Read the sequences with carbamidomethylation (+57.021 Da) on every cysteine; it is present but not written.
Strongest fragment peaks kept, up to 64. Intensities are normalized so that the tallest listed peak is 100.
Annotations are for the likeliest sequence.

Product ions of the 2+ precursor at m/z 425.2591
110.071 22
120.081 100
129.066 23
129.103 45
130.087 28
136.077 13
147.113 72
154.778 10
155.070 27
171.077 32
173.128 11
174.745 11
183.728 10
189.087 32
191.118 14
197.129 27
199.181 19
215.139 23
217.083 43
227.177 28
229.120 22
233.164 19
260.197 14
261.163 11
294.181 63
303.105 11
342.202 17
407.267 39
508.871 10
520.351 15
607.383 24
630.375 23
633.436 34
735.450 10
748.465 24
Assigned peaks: y1 +K (147.11); y2 +F (294.18); y3 +L (407.27); y4 +I (520.35); y5 +L (633.44); y6 +D (748.47); b2 +TD (217.08); y1-H2O (129.10); y1-NH3 (130.09); a2 (189.09); internal LI-CO (199.18); internal LI (227.18); internal DL (229.12); internal LF-CO (233.16); internal LF (261.16); internal DLI (342.20); F immonium (120.08)
Peptide matches:
1. TDLILFK: high
Theoretical neutral mass: 848.5008 Da | Error: +3.4 ppm | Explained intensity: 66% | Bonds covered: 6 of 6 | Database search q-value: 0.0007

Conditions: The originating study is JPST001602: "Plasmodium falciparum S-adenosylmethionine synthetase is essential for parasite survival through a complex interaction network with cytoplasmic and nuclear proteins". Sample conditions: organism: Plasmodium falciparum; strain: NF54; extract: streptavidin pull-down of biotinylated proteins; method: nanoLC-MS/MS Orbitrap Exploris 480 DDA positive mode. Digestion was done with trypsin. Fragmentation was done with HCD.